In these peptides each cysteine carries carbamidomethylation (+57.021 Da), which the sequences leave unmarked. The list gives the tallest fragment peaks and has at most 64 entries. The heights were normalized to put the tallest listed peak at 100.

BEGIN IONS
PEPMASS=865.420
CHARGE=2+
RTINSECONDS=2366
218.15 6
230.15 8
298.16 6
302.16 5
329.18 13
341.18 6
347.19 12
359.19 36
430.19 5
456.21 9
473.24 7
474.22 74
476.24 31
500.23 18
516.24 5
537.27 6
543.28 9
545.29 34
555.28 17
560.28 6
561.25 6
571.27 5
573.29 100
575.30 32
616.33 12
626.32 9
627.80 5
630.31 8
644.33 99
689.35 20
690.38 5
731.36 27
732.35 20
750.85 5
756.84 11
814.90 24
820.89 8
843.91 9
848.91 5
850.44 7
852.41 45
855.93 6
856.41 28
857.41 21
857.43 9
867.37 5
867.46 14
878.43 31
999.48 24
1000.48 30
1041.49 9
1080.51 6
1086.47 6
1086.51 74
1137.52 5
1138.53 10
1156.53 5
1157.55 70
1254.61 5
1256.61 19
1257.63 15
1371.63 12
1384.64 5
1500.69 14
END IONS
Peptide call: TKEDVAAFYNVEESK
Conf.: 70%
Close rivals: TKEDVAAYFNVEESK, 20%
The peaks leave doubt about the order of one residue pair.
Observed mass: 1728.825 Da
Fragment annotation (best match): 1086.51 is y9; 1157.55 is y10; 1256.61 is y11; 1500.69 is y13; 750.85 is y13²⁺; 814.90 is y14²⁺; 230.15 is b2; 359.19 is b3; 474.22 is b4; 573.29 is b5; 644.33 is b6; 341.18 is b3-H2O; 456.21 is b4-H2O; 555.28 is b5-H2O; 626.32 is b6-H2O; 545.29 is a5; 616.33 is a6; 856.41 is precursor-H2O²⁺

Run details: Taxonomy: Adineta vaga. Sample details: material: whole animal soluble protein extract. Proteins were cut into peptides with trypsin. Acquisition was done on timsTOF Pro.